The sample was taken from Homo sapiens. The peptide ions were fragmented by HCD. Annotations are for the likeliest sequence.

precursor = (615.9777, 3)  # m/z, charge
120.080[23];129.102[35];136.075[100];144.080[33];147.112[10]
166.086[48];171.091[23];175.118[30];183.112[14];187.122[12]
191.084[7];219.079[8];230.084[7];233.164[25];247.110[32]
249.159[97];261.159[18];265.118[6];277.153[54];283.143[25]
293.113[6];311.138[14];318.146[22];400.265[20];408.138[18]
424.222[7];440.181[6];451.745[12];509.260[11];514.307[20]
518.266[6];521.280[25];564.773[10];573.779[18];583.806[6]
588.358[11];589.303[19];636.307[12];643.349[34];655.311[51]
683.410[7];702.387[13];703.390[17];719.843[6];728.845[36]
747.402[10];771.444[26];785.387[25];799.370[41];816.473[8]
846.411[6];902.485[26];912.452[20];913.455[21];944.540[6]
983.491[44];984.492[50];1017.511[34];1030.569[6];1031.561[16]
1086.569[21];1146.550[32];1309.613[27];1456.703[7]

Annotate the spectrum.
immonium F at 120.080 | immonium Y at 136.075 | y1 at 175.118 | LF-CO internal at 233.164 | a2 at 249.159 | LF internal at 261.159 | YE-CO internal at 265.118 | b2 at 277.153 | FY-CO internal at 283.143 | YE internal at 293.113 | FY internal at 311.138 | y3 at 400.265 | YED internal at 408.138 | YLF internal at 424.222 | FYE internal at 440.181 | y7 2+ at 451.745 | y8 2+ at 509.260 | y4 at 514.307 | y9-H2O 2+ at 564.773 | y9 2+ at 573.779 | y5 at 643.349 | y10 2+ at 655.311 | y11-H2O 2+ at 719.843 | y11 2+ at 728.845 | y6 at 771.444 | y12 2+ at 785.387 | y7 at 902.485 | y8 at 1017.511 | y9 at 1146.550 | y10 at 1309.613

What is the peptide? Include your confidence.
LYLFYEDMKENPKR - near certain

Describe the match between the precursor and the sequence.
The calculated m/z equals 615.9783; accordingly, the error equals -1.0 ppm.

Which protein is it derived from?
Sulfotransferase 1A1 (SULT1A1, P50225), residues 189 to 202; number of other genes with the same peptide: 3.